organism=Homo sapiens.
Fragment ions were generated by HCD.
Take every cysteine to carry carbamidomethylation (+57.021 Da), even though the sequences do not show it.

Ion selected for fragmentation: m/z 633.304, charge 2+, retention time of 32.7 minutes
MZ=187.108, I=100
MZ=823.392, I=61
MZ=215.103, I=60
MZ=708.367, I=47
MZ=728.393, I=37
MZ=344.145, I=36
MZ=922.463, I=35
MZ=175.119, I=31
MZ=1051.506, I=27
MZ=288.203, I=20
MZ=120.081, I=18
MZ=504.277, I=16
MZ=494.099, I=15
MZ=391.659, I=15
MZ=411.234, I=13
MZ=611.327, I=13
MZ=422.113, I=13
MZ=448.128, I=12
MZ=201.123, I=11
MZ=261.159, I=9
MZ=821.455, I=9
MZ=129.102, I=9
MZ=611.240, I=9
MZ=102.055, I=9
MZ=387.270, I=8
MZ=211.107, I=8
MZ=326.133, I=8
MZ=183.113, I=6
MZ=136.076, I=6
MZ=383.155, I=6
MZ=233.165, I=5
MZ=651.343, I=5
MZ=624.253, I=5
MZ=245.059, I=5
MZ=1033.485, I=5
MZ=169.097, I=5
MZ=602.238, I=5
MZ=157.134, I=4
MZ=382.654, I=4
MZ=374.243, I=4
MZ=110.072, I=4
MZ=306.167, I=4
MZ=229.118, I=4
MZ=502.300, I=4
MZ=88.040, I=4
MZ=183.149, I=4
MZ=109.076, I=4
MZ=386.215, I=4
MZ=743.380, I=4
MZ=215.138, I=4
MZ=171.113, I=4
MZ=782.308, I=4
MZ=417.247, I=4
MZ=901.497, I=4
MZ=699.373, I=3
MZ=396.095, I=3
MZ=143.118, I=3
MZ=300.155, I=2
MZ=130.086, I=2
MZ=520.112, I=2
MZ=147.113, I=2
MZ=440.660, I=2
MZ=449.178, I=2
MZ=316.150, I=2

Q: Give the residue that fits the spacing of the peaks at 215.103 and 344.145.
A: It works out to 129.042, which fits glutamate (E) (residue mass 129.043).

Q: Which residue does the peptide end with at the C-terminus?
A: Arginine, written R.

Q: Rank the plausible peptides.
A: DVEVDGFSELR - high, 99%

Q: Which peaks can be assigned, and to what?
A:
| m/z | ion |
|---|---|
| 187.108 | a2 |
| 823.392 | y7 |
| 215.103 | b2 |
| 708.367 | y6 |
| 344.145 | b3 |
| 922.463 | y8 |
| 175.119 | y1 |
| 1051.506 | y9 |
| 288.203 | y2 |
| 120.081 | F immonium |
| 504.277 | y4 |
| 201.123 | VE-CO internal |
| 102.055 | E immonium |
| 211.107 | VE-H2O internal |
| 326.133 | b3-H2O |
| 651.343 | y5 |
| 1033.485 | y9-H2O |
| 229.118 | VE internal |
| 88.040 | a1 |
| 417.247 | y3 |
| 316.150 | a3 |

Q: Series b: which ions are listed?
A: b2 and b3.

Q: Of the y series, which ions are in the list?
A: y1, y2, y3, y4, y5, y6, y7, y8 and y9.